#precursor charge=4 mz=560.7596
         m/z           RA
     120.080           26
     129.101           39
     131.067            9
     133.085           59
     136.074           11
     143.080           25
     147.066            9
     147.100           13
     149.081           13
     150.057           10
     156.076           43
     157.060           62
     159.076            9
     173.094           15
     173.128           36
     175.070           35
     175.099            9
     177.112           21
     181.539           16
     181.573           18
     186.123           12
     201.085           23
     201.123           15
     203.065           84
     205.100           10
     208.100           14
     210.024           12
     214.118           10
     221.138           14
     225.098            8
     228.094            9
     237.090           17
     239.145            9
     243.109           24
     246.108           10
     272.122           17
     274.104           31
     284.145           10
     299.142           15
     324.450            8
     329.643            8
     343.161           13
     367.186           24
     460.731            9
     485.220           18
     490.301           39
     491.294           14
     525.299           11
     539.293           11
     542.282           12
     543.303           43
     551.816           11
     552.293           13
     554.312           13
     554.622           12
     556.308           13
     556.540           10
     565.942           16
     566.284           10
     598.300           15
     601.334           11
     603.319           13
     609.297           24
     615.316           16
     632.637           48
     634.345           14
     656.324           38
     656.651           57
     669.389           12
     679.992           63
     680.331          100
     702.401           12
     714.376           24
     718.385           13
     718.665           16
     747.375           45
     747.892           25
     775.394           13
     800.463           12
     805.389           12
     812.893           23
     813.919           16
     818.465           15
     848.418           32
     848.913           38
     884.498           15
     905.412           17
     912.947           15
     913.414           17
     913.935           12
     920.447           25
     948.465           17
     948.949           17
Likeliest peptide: SDAAAEAMGKFKQC[Carbamidomethyl]FLNQSH
Posterior probability: 99%
Alternative assignments: nothing close
Mods: carbamidomethylation on C14 | Chemical formula: C95H146N28O31S2 | Matched intensity: 37% | Bonds covered: 10 of 19 | Source protein: Mammaglobin-B (SCGB2A1, O75556) | Protein positions: 52-71 | Order taken from the database: S1-D2, G9-F15, L16-Q18
Explained peaks:
imm(F): 120.080
y1: 156.076
a2: 175.070
b2: 203.065
internal-AAA: 214.118
y2-18: 225.098
y2: 243.109
a3: 246.108
b3: 274.104
internal-AAAE: 343.161
y14^3: 565.942
y5: 598.300
y16^3: 632.637
y17^3: 656.324
y18^3: 679.992
y18^3 M+1: 680.331
y12^2: 747.375
y13^2: 812.893
y14^2: 848.418
y14^2 M+1: 848.913
y15^2: 912.947
y16^2: 948.465

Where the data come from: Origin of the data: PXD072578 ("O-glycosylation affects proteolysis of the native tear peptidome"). The sample was taken from Homo sapiens. Endogenous (native) tear fluid peptides were profiled to characterise circulating O-glycopeptides and how O-glycan proximity affects proteolytic cleavage. Tear fluid from two individual donors and one pooled sample was analysed label-free without enzymatic digestion. Sample conditions: material: tear fluid; extract: endogenous peptides (10 kDa filtrate). The analysis was done without digesting the sample with a protease. Instrument: Orbitrap Eclipse; fragmentation: HCD.